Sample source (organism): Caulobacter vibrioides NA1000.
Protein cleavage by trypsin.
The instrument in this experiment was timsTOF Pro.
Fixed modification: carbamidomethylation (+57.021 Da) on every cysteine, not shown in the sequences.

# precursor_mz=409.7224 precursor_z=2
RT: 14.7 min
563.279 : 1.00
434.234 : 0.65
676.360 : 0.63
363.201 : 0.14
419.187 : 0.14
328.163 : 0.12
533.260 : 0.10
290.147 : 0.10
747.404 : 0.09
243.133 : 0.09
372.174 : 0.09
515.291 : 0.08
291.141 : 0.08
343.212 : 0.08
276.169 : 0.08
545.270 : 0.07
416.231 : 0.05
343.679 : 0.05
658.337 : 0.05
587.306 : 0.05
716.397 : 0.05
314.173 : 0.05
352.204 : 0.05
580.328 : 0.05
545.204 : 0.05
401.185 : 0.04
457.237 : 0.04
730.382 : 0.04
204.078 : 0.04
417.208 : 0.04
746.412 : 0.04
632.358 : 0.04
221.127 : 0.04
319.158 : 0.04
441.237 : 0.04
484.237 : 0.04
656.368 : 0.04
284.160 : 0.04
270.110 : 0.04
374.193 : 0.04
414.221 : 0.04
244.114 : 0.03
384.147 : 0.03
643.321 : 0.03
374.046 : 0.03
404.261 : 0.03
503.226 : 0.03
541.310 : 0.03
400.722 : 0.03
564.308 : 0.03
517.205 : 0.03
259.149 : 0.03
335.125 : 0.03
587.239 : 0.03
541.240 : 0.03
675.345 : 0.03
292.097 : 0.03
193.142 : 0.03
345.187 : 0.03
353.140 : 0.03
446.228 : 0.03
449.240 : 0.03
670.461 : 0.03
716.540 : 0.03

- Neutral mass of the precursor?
  That works out to 817.430 Da: (m/z − 1.00728) × 2.

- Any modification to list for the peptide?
  No, none.

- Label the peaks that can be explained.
  276.17  y2
363.20  y3
434.23  y4
563.28  y5
676.36  y6
747.40  y7
345.19  y3-18
416.23  y4-18
417.21  y4-17
545.27  y5-18
730.38  y7-17
400.72  precursor-18(2+)
243.13  internal-LE
314.17  internal-ALE

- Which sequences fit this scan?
  AALEASTR, probable, 95%

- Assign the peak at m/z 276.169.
  m/z 276.169 is y2: the last 2 residues (TR), charge 1+.

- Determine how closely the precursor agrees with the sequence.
  The expected m/z is 409.7220, making the error +1.1 ppm.